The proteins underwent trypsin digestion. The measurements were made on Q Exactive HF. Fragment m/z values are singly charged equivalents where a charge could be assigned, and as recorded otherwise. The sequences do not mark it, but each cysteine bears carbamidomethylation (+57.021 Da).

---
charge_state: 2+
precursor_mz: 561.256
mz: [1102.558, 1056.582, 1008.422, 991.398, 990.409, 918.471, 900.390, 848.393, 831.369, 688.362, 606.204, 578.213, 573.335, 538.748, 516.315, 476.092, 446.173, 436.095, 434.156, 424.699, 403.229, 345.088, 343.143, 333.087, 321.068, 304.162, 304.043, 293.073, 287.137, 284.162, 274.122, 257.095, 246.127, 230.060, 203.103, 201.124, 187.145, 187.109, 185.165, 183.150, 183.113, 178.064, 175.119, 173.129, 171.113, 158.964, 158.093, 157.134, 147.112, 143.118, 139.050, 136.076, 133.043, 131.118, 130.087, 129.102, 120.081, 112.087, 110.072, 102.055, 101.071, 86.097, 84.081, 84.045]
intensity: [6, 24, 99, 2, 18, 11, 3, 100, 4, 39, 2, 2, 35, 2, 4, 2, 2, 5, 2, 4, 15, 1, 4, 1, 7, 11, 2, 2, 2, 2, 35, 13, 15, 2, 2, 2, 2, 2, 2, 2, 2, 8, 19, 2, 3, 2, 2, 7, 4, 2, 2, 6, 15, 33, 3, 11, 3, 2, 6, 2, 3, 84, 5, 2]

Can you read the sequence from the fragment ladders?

Neutral precursor mass: 1120.497 Da, from m/z 561.256 at charge 2+.

The y series goes from the C-terminus, and its starting value is water plus a proton (19.018):
y1 175.119: +156.101 = R
y2 304.162: +129.043 = E
y3 403.229: +99.067 = V
y4 516.315: +113.086 = L/I
y5 573.335: +57.020 = G
y6 688.362: +115.027 = D
y7 848.393: +160.031 = C(+57.02)
y8 1008.422: +160.029 = C(+57.02)
Difference between MH+ and the last y ion: 113.08 = L/I

b ions: N-terminus first, starting mass one proton (1.007):
b2 274.122: +273.115 = a gap (could be C(+57.02) + L/I, or S + W, in either order)
b3 434.156: +160.034 = C(+57.02)
b5 606.204: +172.048 = a gap (could be D + G, in either order)

matched_peptide = ICCDGLVER; calculated_mass = 1120.501 Da. Caveat: nothing in these steps tells L from I.

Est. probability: 99%
Fragment annotation:
848.393: y7+
1008.422: y8+
86.097: Imm-L/I
688.362: y6+
274.122: b2+
573.335: y5+
175.119: y1+
990.409: y8-H2O+
133.043: Imm-C(cam)
246.127: a2+
403.229: y3+
304.162: y2+
321.068: int(CC)
436.095: int(CCD)
831.369: y7-NH3+
424.699: y7++
516.315: y4+
171.113: int(GL)
293.073: int(CC-CO)
606.204: b5+
84.045: Imm-E-H2O
446.173: int(CDGL)
143.118: int(GL-CO)
112.087: Imm-R-NH3
434.156: b3+
991.398: y8-NH3+
158.093: y1-NH3+
102.055: Imm-E
287.137: y2-NH3+
333.087: int(CDG)